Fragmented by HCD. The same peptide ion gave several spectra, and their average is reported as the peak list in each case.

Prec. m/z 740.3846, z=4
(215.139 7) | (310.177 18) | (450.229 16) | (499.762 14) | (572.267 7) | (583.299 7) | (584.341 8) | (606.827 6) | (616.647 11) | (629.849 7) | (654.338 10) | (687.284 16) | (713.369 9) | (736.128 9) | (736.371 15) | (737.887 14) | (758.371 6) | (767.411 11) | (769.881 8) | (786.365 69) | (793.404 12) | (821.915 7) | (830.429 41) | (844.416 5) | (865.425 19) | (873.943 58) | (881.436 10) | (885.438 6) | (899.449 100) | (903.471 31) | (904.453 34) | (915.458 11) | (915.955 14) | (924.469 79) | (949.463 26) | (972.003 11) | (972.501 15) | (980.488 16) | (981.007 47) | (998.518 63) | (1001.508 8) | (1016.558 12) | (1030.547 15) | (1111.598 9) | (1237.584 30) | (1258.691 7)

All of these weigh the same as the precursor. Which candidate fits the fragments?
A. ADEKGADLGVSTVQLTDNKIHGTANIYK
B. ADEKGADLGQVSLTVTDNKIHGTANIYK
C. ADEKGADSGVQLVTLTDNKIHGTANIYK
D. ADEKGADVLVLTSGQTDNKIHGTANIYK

D
b and y ions with a match: 10 for A, 10 for B, 10 for C and 22 for D.

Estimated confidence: 99%
Matched peaks: 215.139 [internal LT], 310.177 [y2], 450.229 [b9^2], 499.762 [b10^2], 572.267 [b6], 606.827 [b12^2], 616.647 [y17^3], 629.849 [y11^2], 654.338 [y18^3], 736.128 [p-NH3^4], 736.371 [p-NH3^4 13C], 737.887 [y13^2], 758.371 [a8], 786.365 [b8], 793.404 [b16^2], 821.915 [y15-NH3^2], 830.429 [y15^2], 865.425 [y16-NH3^2], 873.943 [y16^2], 881.436 [b9-H2O], 899.449 [b9], 903.471 [y8], 915.458 [y17-H2O^2], 915.955 [y17-NH3^2], 924.469 [y17^2], 972.501 [y18-NH3^2], 981.007 [y18^2], 998.518 [b10], 1016.558 [y9], 1030.547 [y19^2], 1111.598 [b11], 1258.691 [y11]